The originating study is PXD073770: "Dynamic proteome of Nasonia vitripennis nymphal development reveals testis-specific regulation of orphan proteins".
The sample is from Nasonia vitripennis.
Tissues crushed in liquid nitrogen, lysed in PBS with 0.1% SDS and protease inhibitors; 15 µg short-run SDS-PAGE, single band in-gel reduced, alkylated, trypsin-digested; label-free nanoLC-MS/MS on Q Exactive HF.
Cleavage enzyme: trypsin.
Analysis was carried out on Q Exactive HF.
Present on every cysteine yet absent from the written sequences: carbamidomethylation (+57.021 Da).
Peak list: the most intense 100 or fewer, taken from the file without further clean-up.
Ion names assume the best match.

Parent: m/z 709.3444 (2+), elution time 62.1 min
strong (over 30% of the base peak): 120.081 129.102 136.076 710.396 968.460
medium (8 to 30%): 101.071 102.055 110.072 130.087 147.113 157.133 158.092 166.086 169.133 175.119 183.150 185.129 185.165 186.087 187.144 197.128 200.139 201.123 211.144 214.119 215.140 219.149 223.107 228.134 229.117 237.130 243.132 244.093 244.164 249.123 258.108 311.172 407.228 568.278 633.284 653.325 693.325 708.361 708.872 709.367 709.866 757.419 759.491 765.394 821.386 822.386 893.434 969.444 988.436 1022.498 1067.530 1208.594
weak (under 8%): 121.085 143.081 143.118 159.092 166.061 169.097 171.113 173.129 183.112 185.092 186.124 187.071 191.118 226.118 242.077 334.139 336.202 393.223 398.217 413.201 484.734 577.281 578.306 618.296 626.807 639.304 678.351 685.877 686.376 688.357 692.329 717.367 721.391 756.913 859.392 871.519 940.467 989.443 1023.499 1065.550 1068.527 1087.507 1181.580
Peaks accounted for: y1 166.086; b2 237.130; b3 336.202; b5 578.306; b6 693.325; b7 821.386; b8 968.460; b8^2+ 484.734; b9 1067.530; b10 1181.580; b11^2+ 626.807; y3-17 334.139; b11-17^2+ 618.296; a8 940.467; imm(Q) 101.071; imm(H) 110.072; imm(F) 120.081; imm(F) M+1 121.085; b7 M+1 822.386; b9 M+1 1068.527
Match: VHVNQDQFVNAF
Confidence: 90%
Not ruled out: VHVQNDQFVNAF - 5%
Two adjacent residues could be the other way round.
Molecular formula: C64H92N18O19 | Calculated monoisotopic mass: 1416.6786 Da | Cleavages seen: 9 of 11 | Residues the ladder does not order: V1-H2, N4-Q5